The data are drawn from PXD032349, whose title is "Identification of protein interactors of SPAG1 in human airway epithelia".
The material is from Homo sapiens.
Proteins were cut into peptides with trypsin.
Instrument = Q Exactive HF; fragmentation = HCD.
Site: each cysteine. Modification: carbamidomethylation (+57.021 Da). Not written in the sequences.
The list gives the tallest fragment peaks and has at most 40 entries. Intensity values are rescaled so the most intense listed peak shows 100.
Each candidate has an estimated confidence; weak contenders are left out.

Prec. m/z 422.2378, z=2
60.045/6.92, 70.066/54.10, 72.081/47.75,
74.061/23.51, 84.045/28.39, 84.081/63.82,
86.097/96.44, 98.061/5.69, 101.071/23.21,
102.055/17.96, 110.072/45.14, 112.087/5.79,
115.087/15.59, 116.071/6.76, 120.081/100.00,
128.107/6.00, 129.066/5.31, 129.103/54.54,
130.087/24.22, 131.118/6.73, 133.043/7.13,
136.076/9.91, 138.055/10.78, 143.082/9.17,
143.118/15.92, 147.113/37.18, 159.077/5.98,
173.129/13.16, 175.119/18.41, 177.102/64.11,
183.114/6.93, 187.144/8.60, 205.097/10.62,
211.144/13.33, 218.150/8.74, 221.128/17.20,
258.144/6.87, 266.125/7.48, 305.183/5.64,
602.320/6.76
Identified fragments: no assignments
Call: not identified
Neutral mass: 842.461 Da